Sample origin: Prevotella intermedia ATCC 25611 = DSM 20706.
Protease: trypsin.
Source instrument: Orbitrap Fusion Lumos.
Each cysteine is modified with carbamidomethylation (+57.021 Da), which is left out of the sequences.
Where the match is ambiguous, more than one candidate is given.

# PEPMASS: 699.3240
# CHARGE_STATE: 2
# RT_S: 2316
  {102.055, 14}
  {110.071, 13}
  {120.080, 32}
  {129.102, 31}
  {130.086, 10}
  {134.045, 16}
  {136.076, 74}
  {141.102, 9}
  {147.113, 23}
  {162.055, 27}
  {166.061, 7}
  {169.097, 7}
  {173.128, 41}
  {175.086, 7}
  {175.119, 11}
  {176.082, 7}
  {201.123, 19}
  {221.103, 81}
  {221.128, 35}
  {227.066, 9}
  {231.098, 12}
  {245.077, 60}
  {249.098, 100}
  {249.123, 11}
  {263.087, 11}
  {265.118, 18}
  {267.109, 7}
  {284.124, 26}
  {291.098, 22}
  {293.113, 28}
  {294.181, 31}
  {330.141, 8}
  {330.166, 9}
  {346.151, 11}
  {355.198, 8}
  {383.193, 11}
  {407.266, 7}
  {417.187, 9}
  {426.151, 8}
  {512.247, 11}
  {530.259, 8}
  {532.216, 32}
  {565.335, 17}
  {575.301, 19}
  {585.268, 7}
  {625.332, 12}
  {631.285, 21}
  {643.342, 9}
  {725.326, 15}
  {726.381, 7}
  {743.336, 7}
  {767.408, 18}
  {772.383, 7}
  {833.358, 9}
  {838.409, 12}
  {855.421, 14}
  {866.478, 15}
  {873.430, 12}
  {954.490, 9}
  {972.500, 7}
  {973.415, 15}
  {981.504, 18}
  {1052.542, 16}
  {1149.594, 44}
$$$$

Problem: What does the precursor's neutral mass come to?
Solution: Taking the proton mass 1.00728 off the m/z and then multiplying by 2 gives 1396.633 Da.

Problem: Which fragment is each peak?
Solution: 102.06 E immonium, 134.05 y1+, 136.08 Y immonium, 173.13 a2+, 201.12 b2+, 245.08 y2-H2O+, 263.09 y2+, 330.14 int(GSGQ), 330.17 int(TEV), 426.15 y3+, 512.25 b6-H2O+, 530.26 b6+, 625.33 b7-H2O+, 643.34 b7+, 726.38 b8-H2O+, 855.42 b9-H2O+, 873.43 b9+, 954.49 b10-H2O+, 972.50 b10+

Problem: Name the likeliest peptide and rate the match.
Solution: TVGSGQITEVYED (confidence 0.99)

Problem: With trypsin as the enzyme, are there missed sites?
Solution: There are none.